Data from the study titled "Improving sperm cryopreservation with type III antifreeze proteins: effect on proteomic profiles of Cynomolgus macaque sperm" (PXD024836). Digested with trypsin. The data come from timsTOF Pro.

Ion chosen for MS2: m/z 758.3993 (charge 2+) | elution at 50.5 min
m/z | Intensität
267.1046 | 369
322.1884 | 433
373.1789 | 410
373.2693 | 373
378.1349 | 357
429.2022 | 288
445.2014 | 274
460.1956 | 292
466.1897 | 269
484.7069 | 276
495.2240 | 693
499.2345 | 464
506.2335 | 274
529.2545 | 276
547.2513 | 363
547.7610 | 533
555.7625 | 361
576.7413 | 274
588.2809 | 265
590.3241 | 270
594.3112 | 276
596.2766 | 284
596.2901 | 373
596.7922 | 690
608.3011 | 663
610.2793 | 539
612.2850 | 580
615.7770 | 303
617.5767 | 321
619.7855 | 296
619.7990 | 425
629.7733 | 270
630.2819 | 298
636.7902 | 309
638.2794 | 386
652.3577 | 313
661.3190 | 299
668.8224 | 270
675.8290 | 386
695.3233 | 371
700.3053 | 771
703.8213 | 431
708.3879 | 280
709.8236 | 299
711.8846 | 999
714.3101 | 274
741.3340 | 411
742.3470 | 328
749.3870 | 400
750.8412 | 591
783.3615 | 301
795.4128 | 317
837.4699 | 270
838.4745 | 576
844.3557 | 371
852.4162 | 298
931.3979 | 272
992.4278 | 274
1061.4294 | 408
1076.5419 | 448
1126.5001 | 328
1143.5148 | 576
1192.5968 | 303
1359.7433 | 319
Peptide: HEEVIATAYEIIK
Certainty: fair
Close rivals: -
Precursor neutral mass: 1514.784 Da
Peaks accounted for: b2 = 267.10; b3-H2O = 378.13; b4 = 495.22; b5 = 608.30; b11-H2O++ = 619.80; b6-H2O = 661.32; precursor-H2O++ = 749.39; y7 = 837.47; b10 = 1143.51